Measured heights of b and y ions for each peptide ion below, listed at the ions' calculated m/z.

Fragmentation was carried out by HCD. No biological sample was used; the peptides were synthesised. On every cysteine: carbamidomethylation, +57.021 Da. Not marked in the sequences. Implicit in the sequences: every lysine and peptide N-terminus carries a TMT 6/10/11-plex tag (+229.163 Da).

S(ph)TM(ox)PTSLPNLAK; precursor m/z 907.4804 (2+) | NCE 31
376.276 52 y(1)
397.169 15 b(1)
447.313 27 y(2)
498.216 3 b(2)
560.397 11 y(3)
585.358 1 y(9)^2+
645.252 5 b(3)
674.440 4 y(4)
771.493 100 y(5)
884.577 11 y(6)
971.609 11 y(7)
1072.656 3 y(8)
1169.709 22 y(9)

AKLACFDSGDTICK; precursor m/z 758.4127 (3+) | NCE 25
325.199 4 y(3)^2+
376.276 20 y(1)
386.278 4 b(3)^2+
421.797 18 b(4)^2+
501.812 14 b(5)^2+
536.306 45 y(2)
575.346 18 b(6)^2+
632.860 100 b(7)^2+
649.390 14 y(3)
676.376 24 b(8)^2+
704.887 51 b(9)^2+
750.438 33 y(4)
762.400 61 b(10)^2+
812.924 35 b(11)^2+
865.465 10 y(5)
869.466 37 b(12)^2+
922.487 12 y(6)
949.481 12 b(13)^2+
1009.519 45 y(7)
1124.546 10 y(8)

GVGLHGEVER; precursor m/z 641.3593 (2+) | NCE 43
175.119 100 y(1)
287.192 46 b(1)
304.162 8 y(2)
347.216 54 b(5)^2+
363.680 4 y(6)^2+
375.727 65 b(6)^2+
386.260 22 b(2)
403.230 35 y(3)
440.248 67 b(7)^2+
443.282 66 b(3)
489.782 9 b(8)^2+
532.273 4 y(4)
554.303 3 b(9)^2+
556.366 99 b(4)
589.294 24 y(5)
693.424 17 b(5)
726.353 20 y(6)
750.446 9 b(6)
839.437 5 y(7)
879.489 21 b(7)
896.458 17 y(8)
978.557 3 b(8)
995.527 7 y(9)

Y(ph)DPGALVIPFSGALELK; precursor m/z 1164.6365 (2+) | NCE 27
376.276 16 y(1)
473.200 7 b(1)
489.360 10 y(2)
588.227 84 b(2)
618.402 4 y(3)
731.486 3 y(4)
813.338 12 b(5)
859.545 6 y(6)
926.422 13 b(6)
946.577 5 y(7)
1025.491 33 b(7)
1138.575 85 b(8)
1190.698 100 y(9)
1303.782 17 y(10)
1402.851 8 y(11)
1515.935 5 y(12)
1741.046 27 y(15)
1839.913 4 b(15)
1952.997 5 b(16)

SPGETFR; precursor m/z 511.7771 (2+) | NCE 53
175.119 100 y(1)
317.202 80 b(1)
322.187 16 y(2)
414.255 2 b(2)
423.235 19 y(3)
471.276 43 b(3)
552.278 3 y(4)
600.319 37 b(4)
609.299 9 y(5)
701.367 4 b(5)
706.352 12 y(6)

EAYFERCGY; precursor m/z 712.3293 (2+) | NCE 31
182.081 18 y(1)
239.103 21 y(2)
359.213 67 b(1)
399.133 32 y(3)
430.250 36 b(2)
513.266 62 b(6)^2+
555.234 52 y(4)
593.313 97 b(3)
621.792 19 b(8)^2+
684.277 12 y(5)
740.382 80 b(4)
831.345 30 y(6)
869.424 83 b(5)
994.409 49 y(7)
1065.446 100 y(8)